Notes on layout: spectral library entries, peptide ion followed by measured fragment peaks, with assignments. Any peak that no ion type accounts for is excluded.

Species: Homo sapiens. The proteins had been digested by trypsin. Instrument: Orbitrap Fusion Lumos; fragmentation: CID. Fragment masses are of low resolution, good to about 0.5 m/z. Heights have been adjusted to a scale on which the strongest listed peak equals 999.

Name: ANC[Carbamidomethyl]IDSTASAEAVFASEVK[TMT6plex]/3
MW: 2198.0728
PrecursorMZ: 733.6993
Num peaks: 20
376.3 656 y(1)
377.4 144 y(1) iso1
475.4 999 y(2)
476.3 310 y(2) iso1
596.5 90 b(12) 2+ or y(9)-NH3 2+
604.5 159 y(3)
646.3 193 b(13) 2+
691.5 218 y(4)
692.4 93 y(4) iso1
719.6 209 y(12) 2+ or b(14) 2+
754.8 134 b(15) 2+
762.5 110 y(5) or b(7)
789.6 162 b(16)-H2O 2+
798.8 164 b(16) 2+
833.4 95 b(8)
853.8 72 b(17)-H2O 2+
912.4 135 b(18) 2+
991.5 78 b(10)
1120.5 76 b(11)
1290.6 124 b(13)
How sure: 99%